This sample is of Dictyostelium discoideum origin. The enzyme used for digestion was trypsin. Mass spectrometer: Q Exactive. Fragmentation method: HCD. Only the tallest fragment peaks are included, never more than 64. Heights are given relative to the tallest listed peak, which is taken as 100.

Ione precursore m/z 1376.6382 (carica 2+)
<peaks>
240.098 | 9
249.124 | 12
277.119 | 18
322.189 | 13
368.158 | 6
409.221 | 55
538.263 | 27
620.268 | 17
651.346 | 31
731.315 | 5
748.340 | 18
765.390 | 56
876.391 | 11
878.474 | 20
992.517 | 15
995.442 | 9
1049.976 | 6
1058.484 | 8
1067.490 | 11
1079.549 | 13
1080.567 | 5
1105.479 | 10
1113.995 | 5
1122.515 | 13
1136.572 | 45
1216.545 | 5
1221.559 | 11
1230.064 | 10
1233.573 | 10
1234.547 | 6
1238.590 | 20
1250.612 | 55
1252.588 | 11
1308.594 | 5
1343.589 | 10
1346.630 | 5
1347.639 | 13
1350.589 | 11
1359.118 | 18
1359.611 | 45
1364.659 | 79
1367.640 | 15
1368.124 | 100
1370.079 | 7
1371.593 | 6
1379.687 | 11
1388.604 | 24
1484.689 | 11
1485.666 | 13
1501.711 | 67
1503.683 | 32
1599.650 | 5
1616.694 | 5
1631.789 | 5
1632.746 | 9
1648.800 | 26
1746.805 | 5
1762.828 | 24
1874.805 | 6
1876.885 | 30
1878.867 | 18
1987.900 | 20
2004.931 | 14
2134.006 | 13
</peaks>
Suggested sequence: FESQQQQNNFHNNGSNINLESFR, confident
Modifications: none
Molecular formula: C116H170N38O41
Calculated monoisotopic mass: 2751.2386 Da
Precursor error: +8.5 ppm
Share of listed intensity explained: 69%
Protein match: PH domain-containing protein DDB_G0275795 (DDB_G0275795, Q1ZXL0)
Location: 460-482
Protein's organism: Dictyostelium discoideum
Precursor neutral mass: 2751.262 Da
Interpreted peaks:
a2 249.12
b2 277.12
y2 322.19
y3 409.22
y4 538.26
b5 620.27
y5 651.35
y6 765.39
b7 876.39
y7 878.47
y8 992.52
y18-NH3²⁺ 1058.48
y9 1079.55
y19-NH3²⁺ 1122.52
y10 1136.57
y21-NH3²⁺ 1230.06
y11 1250.61
y12-NH3 1347.64
y12 1364.66
precursor-H2O²⁺ 1367.64
precursor-NH3²⁺ 1368.12
b11 1388.60
y13-NH3 1484.69
y13 1501.71
b13-NH3 1599.65
b13 1616.69
y14 1648.80
y15 1762.83
b16 1874.81
y16 1876.89
y17 2004.93